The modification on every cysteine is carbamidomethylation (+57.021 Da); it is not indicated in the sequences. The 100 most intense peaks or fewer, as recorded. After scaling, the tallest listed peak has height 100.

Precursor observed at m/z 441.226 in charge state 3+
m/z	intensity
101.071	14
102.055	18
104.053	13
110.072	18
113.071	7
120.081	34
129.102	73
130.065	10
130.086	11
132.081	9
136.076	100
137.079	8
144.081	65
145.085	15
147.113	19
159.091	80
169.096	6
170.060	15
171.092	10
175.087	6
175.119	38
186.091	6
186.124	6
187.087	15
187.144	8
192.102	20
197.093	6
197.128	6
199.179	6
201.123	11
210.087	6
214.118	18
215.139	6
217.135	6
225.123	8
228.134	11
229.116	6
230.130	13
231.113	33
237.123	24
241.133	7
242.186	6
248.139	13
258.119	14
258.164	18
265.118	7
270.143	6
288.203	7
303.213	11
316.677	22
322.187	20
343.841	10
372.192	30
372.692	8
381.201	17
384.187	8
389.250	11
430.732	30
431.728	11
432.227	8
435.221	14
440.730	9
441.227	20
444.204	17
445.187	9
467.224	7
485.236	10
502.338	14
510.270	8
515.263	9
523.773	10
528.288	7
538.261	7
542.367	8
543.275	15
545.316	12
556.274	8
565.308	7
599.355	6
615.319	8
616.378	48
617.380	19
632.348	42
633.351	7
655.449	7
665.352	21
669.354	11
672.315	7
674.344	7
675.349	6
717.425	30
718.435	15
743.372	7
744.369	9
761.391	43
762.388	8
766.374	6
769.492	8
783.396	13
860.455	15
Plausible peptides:
1) QFWVESNQKR [0.99]
Formula: C59H88N18O17
Monoisotopic mass: 1320.6575 Da
Share of listed intensity explained: 36%
Bonds covered: 7 of 9
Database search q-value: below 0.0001
Stretches of unproven order: Q1-F2, N7-Q8
What each peak is:
* 101.071 = a1
* 102.055 = Imm-E
* 120.081 = Imm-F
* 159.091 = Imm-W
* 175.119 = y1
* 248.139 = a2
* 303.213 = y2
* 316.677 = y5++
* 372.192 = y6-H2O++
* 372.692 = y6-H2O++ isotope
* 381.201 = y6++
* 430.732 = y7++
* 435.221 = precursor-H2O+++
* 441.227 = precursor+++
* 444.204 = b3-H2O
* 445.187 = b3-NH3
* 515.263 = y8-NH3++
* 523.773 = y8++
* 528.288 = y4-NH3
* 543.275 = b4-H2O
* 545.316 = y4
* 615.319 = y5-NH3
* 632.348 = y5
* 633.351 = y5 isotope
* 672.315 = b5-H2O
* 743.372 = y6-H2O
* 744.369 = y6-NH3
* 761.391 = y6
* 762.388 = y6 isotope
* 860.455 = y7
Probably mixed in: YTNLTLR/2 at m/z 440.75, with b2 265.118, y2 288.203, y3 389.250, y4 502.338, y5 616.378, y6 717.425

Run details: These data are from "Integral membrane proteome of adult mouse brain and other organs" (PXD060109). Derived from Mus musculus. Sample conditions: genotype: wild type; material: intestine; extract: integral membrane fraction (carbonate-extracted); time: adult. The protease used was trypsin.